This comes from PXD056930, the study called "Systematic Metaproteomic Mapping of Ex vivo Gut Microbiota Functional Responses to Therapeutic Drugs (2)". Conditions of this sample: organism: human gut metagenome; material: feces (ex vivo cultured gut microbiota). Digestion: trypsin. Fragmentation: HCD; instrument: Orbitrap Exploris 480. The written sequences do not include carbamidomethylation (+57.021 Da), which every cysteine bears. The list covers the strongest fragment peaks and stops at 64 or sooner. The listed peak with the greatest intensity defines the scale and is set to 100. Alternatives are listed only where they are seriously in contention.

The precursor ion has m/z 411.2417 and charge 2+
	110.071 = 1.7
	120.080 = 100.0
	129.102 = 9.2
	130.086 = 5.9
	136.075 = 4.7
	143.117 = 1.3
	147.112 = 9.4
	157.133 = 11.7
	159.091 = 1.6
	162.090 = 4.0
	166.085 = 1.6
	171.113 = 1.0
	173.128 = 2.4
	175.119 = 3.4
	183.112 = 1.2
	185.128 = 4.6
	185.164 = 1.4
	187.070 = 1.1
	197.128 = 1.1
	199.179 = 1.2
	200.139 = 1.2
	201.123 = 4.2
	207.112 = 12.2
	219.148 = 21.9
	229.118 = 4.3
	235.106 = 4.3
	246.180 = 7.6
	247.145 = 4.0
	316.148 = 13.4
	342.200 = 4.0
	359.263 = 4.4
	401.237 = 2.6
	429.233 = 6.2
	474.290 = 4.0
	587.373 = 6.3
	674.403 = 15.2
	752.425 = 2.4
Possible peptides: {"FSLDLVK": "fairly high", "AYDLLVK": "very low"}
Mods: none
Molecular formula: C39H64N8O11
Mass error: -0.7 ppm
Bond coverage: 6 of 6
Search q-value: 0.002
Peak identities (first sequence): 120.080 = immonium F; 674.403 = y6; 316.148 = internal SLD; 207.112 = a2; 147.112 = y1; 129.102 = y1-H2O; 246.180 = y2; 587.373 = y5; 429.233 = internal SLDL; 130.086 = y1-NH3; 359.263 = y3; 229.118 = internal LD; 235.106 = b2; 201.123 = internal SL; 342.200 = internal LDL; 474.290 = y4; 173.128 = internal SL-CO; 183.112 = internal SL-H2O